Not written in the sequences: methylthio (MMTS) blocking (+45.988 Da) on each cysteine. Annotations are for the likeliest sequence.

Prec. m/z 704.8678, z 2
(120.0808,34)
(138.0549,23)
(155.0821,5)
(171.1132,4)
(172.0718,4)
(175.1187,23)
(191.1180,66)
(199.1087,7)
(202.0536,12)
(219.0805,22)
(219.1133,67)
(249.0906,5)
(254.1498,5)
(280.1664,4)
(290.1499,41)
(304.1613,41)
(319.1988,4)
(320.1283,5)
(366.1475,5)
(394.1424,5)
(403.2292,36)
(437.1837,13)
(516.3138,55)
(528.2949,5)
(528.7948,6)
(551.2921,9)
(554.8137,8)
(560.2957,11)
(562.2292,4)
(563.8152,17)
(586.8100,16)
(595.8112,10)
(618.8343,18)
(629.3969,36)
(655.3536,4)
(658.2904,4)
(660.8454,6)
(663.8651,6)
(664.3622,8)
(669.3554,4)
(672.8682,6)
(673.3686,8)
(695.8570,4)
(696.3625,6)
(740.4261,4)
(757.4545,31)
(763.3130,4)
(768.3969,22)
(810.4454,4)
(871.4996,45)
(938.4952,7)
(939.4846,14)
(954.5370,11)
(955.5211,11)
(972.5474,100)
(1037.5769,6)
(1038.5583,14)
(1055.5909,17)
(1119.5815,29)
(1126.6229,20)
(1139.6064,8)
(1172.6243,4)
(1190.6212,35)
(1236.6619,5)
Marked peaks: 972.55 y8; 219.11 b2; 191.12 a2; 516.31 y4; 871.50 y7; 304.16 y2; 290.15 b3; 403.23 y3; 629.40 y5; 1190.62 y10; 120.08 immonium F; 757.45 y6; 1119.58 y9; 175.12 y1; 219.08 int. AM(+15.99); 1126.62 y10-CH4SO; 563.82 y10-CH4SO 2+; 1055.59 y9-CH4SO; 586.81 y10-H2O 2+; 437.18 b4; 560.30 y9 2+; 955.52 y8-NH3; 954.54 y8-H2O; 595.81 y10 2+; 551.29 y9-H2O 2+; 673.37 prec-CH4SO 2+ isotope; 672.87 prec-CH4SO 2+; 528.79 y9-CH4SO 2+ isotope; 696.36 prec-H2O 2+ isotope; 528.29 y9-CH4SO 2+; 366.15 int. FAM(+15.99); 320.13 int. AM(+15.99)T; 249.09 int. M(+15.99)T; 740.43 y6-NH3; 695.86 prec-H2O 2+; 763.31 b7-NH3
Possible sequences: {"AFAM(+15.99)TNQILVER": 0.99}
Chemical formula: C61H101N17O19S; Mass error: +2.1 ppm; Bonds covered: 10 of 11; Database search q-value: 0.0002; Organism: Rattus norvegicus

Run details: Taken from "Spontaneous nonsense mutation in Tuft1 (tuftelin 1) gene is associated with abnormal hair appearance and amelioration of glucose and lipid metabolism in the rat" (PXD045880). organism=Rattus norvegicus. The proteins were cleaved with trypsin. Setup: Orbitrap Exploris 480, HCD.